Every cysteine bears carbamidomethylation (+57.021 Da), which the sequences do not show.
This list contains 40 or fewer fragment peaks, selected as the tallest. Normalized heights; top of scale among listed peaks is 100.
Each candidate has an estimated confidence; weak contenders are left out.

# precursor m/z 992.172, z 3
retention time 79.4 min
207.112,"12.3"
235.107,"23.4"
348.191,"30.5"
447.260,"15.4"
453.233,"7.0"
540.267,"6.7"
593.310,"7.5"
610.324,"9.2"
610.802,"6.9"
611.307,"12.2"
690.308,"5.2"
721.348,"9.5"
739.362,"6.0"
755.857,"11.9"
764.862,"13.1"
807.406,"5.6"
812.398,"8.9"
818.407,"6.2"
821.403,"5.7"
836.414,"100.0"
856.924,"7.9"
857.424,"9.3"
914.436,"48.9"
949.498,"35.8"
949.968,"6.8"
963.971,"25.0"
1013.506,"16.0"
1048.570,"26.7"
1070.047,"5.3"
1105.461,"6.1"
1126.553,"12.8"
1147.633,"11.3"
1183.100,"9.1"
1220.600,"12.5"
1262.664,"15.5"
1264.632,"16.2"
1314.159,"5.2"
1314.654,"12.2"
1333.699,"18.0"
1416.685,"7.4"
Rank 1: SFIVYIGSHGDHGASIADVVLPGAAYTEK
Conf.: 99%
Other possibilities: none close
Modifications: none; Elemental formula: C135H204N34O42; Theoretical neutral mass: 2973.4872 Da; Bonds covered: 16 of 28; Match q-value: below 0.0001; Measured neutral mass: 2973.494 Da
Labelled peaks:
540.267: y(4)
611.307: y(5)
739.362: y(7)
836.414: y(8)
949.498: y(9)
1048.570: y(10)
1147.633: y(11)
1262.664: y(12)
1333.699: y(13)
1126.553: y(23)²⁺
1183.100: y(24)²⁺
1264.632: y(25)²⁺
1314.159: y(26)²⁺
235.107: b(2)
348.191: b(3)
447.260: b(4)
610.324: b(5)
721.348: b(14)²⁺
764.862: b(15)²⁺
821.403: b(16)²⁺
856.924: b(17)²⁺
914.436: b(18)²⁺
963.971: b(19)²⁺
1013.506: b(20)²⁺
1070.047: b(21)²⁺
818.407: y(8)-H2O
755.857: b(15)-H2O²⁺
812.398: b(16)-H2O²⁺
207.112: a(2)
857.424: b(17)²⁺+i
1314.654: y(26)²⁺+i

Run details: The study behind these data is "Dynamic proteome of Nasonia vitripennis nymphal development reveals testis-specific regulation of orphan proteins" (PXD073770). The sample originates from Nasonia vitripennis. Enzymatic digestion was performed using trypsin. Acquisition instrument: Q Exactive HF.